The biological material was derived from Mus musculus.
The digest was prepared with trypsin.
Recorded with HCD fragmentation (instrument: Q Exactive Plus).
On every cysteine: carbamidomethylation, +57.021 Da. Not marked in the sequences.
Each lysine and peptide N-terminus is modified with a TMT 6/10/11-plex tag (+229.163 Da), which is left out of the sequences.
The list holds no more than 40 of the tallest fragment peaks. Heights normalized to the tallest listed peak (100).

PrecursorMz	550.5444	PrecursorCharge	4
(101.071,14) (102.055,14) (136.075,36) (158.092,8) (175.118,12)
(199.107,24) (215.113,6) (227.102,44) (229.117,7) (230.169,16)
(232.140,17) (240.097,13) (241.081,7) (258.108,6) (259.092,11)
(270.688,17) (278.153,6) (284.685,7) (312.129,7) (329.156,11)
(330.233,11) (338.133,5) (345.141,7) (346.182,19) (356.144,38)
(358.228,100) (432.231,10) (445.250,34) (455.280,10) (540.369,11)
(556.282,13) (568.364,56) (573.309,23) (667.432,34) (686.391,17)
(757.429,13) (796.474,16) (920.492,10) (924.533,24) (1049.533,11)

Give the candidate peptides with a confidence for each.
QPLVEQPEEYALQVNGR
Conf.: firm
Other contenders: n/a

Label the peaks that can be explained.
m/z 101.071: imm. Q
m/z 102.055: imm. E
m/z 136.075: imm. Y
m/z 158.092: y1-NH3
m/z 175.118: y1
m/z 199.107: internal-PE-CO
m/z 215.113: y2-NH3
m/z 227.102: internal-PE
m/z 229.117: internal-VE
m/z 230.169: tag ion
m/z 232.140: y2
m/z 240.097: internal-EQ-H2O
m/z 241.081: internal-EE-H2O
m/z 258.108: internal-EQ
m/z 259.092: internal-EE
m/z 329.156: y3-NH3
m/z 330.233: a1
m/z 338.133: internal-PEE-H2O
m/z 346.182: y3
m/z 356.144: internal-PEE
m/z 358.228: b1
m/z 445.250: y4
m/z 455.280: b2
m/z 540.369: a3
m/z 556.282: y5-NH3
m/z 568.364: b3
m/z 573.309: y5
m/z 667.432: b4
m/z 686.391: y6
m/z 757.429: y7
m/z 796.474: b5
m/z 920.492: y8
m/z 924.533: b6
m/z 1049.533: y9

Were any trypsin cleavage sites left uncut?
No.

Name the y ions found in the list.
y1, y2, y3, y4, y5, y6, y7, y8 and y9.